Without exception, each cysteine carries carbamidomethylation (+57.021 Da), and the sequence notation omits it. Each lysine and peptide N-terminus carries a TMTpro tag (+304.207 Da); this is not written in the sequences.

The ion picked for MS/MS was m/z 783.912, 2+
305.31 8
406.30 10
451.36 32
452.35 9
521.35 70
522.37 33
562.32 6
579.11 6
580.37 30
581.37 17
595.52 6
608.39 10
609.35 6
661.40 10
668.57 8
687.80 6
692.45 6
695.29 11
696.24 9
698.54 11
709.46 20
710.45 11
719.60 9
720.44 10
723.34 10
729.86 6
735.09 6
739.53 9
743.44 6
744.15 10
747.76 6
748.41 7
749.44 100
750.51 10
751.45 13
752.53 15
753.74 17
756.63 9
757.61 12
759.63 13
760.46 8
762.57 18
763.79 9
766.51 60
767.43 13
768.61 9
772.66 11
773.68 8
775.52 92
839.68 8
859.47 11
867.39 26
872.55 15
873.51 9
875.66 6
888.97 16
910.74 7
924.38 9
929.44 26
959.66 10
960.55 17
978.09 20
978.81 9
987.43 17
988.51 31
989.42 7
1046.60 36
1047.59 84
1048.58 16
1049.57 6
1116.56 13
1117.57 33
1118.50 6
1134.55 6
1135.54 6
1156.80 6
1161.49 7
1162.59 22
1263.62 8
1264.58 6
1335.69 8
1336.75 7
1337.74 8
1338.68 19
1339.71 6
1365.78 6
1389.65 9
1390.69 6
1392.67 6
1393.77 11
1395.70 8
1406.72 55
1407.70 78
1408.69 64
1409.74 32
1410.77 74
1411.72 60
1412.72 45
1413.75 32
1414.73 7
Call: TDSSYEEK (0.99)
PTMs: only the fixed ones
Elemental formula: C55[13C]14H109N11[15N]4O25
Explained intensity: 17%
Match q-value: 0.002
Termini: one end was not made by the enzyme
Interpreted peaks:
ion	m/z
y1	451.36
y3	709.46
y4	872.55
y5	959.66
y6	1046.60
y7	1161.49
b1	406.30
b2	521.35
b3	608.39
b4	695.29
b6	987.43
b7	1116.56
y2-H2O	562.32
y3-NH3	692.45
y2 or a3	580.37
y1 isotope	452.35
y3 isotope	710.45
y4 isotope	873.51

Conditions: The sample under study is from Rattus norvegicus. Sample conditions: material: neurointermediate lobe of pituitary; strain: Sprague Dawley; fraction: 10. The sample was digested using trypsin. Mass spectrometer: Orbitrap Fusion Lumos. Fragmentation method: CID. Fragment masses are of low resolution, good to about 0.5 m/z.